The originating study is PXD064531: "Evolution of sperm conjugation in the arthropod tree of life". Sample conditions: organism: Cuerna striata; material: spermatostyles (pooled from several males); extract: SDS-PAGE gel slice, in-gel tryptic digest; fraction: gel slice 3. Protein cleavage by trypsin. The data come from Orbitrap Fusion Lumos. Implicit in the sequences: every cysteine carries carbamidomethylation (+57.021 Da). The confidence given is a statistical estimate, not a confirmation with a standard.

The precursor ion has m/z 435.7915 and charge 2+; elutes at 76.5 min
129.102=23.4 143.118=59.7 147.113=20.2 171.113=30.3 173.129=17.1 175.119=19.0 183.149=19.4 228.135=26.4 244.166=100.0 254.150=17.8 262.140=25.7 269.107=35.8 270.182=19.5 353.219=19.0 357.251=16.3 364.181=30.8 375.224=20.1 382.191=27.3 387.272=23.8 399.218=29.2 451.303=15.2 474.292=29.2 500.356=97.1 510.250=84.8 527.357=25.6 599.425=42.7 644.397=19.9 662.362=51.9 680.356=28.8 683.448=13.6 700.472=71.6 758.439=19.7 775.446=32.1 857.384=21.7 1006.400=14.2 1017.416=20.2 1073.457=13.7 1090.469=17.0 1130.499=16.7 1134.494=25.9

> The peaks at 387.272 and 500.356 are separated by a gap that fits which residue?
Observed 113.084, residue mass 113.084, matched to leucine or isoleucine (L/I).

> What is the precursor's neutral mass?
(m/z − 1.00728) × 2 = 869.568 Da.

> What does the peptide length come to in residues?
The peptide has 8 residues.

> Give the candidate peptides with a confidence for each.
GLTVLLVR 99%

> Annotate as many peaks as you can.
y1 = 175.119, y3 = 387.272, y4 = 500.356, y5 = 599.425, y6 = 700.472, b2 = 171.113, y6-NH3 = 683.448, b3-H2O = 254.150, b4-H2O = 353.219, a2 = 143.118, a3 = 244.166
Looks chimeric with: HMLQLGVAVIPK (3+, m/z 435.93): y1 = 147.113, b2 = 269.107, y3 = 357.251, b3 = 382.191, b4 = 510.250, y5 = 527.357, b6 = 680.356